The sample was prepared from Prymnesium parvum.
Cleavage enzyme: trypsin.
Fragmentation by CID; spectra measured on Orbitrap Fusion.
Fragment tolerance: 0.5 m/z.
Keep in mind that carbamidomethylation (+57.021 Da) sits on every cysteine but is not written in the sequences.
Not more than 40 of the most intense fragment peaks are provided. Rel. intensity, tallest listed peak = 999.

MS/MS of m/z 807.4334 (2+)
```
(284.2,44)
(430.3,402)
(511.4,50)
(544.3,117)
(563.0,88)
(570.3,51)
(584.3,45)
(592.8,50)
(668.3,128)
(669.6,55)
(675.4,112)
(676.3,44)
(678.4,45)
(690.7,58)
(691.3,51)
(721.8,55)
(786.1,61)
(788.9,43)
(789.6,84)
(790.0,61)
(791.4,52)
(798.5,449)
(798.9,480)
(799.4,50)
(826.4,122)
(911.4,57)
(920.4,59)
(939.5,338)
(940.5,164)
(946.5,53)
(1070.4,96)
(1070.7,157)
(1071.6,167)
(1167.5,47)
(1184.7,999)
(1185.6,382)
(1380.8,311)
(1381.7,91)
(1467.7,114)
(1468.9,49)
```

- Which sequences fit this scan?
  RPITAESAIMNPVSK
Confidence: firm

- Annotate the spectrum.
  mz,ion
430.3,y4
544.3,y5
675.4,y6
946.5,y9
668.3,b6
826.4,b8
939.5,b9
1070.7,b10
1184.7,b11
592.8,b11^2
1380.8,b13
1467.7,b14
1167.5,b11-NH3
511.4,a5
798.9,precursor-H2O^2
676.3,y6 M+1
940.5,b9 M+1
1185.6,b11 M+1
1381.7,b13 M+1
1468.9,b14 M+1

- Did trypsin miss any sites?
  Zero missed sites.